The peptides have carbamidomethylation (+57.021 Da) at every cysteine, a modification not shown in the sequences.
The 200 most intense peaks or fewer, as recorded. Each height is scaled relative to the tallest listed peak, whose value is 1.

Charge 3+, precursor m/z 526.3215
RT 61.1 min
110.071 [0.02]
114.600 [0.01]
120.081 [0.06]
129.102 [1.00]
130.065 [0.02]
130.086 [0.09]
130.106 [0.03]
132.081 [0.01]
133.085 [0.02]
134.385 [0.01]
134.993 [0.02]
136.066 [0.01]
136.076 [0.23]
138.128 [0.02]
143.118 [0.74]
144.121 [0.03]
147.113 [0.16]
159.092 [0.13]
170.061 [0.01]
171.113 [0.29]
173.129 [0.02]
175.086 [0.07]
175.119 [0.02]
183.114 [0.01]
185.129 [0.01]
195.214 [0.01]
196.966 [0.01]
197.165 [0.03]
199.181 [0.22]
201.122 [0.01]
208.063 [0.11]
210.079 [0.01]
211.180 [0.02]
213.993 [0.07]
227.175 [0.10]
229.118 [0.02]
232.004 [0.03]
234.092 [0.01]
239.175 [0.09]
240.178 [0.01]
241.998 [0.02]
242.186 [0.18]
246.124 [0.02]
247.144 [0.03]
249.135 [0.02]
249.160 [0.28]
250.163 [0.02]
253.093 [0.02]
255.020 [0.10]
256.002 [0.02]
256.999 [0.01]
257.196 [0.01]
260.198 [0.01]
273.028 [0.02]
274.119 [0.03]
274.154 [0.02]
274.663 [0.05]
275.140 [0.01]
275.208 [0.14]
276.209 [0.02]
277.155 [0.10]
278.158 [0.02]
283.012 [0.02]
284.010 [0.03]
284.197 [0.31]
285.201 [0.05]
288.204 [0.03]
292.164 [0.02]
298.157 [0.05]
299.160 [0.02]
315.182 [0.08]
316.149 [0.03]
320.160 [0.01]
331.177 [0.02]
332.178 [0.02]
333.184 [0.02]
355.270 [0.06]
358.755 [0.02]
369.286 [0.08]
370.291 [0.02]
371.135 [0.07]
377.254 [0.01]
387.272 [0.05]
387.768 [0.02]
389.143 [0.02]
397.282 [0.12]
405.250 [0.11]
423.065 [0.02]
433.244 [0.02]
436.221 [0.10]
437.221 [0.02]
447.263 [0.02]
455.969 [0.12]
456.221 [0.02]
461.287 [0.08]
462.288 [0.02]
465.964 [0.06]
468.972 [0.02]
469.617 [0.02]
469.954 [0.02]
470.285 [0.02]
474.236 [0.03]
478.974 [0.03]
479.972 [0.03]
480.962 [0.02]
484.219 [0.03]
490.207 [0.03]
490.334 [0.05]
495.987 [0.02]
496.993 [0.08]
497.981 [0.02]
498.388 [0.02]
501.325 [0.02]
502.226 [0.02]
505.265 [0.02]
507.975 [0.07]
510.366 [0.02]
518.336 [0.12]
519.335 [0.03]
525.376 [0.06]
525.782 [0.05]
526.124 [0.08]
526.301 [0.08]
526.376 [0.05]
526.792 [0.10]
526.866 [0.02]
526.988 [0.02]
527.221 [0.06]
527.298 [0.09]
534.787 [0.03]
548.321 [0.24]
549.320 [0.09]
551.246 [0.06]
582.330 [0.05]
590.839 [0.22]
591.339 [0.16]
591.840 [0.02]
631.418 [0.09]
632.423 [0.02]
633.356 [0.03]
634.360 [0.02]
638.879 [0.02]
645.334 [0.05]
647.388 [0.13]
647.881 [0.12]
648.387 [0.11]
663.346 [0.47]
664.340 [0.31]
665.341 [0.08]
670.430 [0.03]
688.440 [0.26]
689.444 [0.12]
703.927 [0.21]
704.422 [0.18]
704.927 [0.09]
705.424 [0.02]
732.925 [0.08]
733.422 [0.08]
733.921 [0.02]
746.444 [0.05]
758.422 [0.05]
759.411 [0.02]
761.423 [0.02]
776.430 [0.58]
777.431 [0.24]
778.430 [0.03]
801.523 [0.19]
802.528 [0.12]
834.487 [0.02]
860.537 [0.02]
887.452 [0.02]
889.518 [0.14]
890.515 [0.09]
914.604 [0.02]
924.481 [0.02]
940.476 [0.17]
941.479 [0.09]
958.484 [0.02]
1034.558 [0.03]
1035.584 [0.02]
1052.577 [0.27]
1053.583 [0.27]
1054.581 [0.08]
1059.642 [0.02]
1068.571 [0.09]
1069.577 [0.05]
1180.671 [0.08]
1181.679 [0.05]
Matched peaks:
ion	m/z
y1	147.113
y2	275.208
y3	461.287
y4	548.321
y4^2	274.663
y5	663.346
y5^2	332.178
y6	776.430
y7	889.518
y8	1052.577
y9	1180.671
y9^2	590.839
y10^2	647.388
y11^2	703.927
y11^3	469.617
b2	171.113
b3	284.197
b4	397.282
b6	688.440
b7	801.523
b8	914.604
y1-H2O	129.102
y1-NH3	130.086
y2-H2O	257.196
y5-H2O	645.334
y6-H2O	758.422
y6-NH3	759.411
y8-H2O	1034.558
y9-NH3^2	582.330
b6-H2O	670.430
a2	143.118
a4	369.286
int LL-CO	199.181
int LD-CO	201.122
int LL	227.175
int LD	229.118
int LK	242.186
int SW-CO	246.124
int YI-CO	249.160
int SW	274.119
int YI	277.155
int KY	292.164
int WK	315.182
int LDS	316.149
int LLK	355.270
int DSW-H2O	371.135
int DSW	389.143
int LKY	405.250
int LDSW	502.226
int YILD	505.265
int LLKY	518.336
imm(Y)	136.076
imm(W)	159.092
y1-H2O+i	130.106
a2+i	144.121
int YI-CO+i	250.163
y2+i	276.209
int YI+i	278.158
b3+i	285.201
a4+i	370.291
y3+i	462.288
y11^3+i	469.954
y11^3+2i	470.285
int LLKY+i	519.335
y4+i	549.320
y9^2+i	591.339
y9^2+2i	591.840
b6+i	689.444
y6+i	777.431
y6+2i	778.430
b7+i	802.528
y7+i	890.515
y8+i	1053.583
y8+2i	1054.581
y9+i	1181.679
Suggested sequence: GLLLKYILDSWKK (prob. 0.99)
Elemental formula: C77H125N17O18 | Calculated monoisotopic mass: 1575.9389 Da | Matched intensity: 67% | Taxon: Homo sapiens | Precursor neutral mass: 1575.943 Da | Order not shown by the fragments: G1-L2

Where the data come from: Derived from Homo sapiens. Method used for fragmentation: HCD.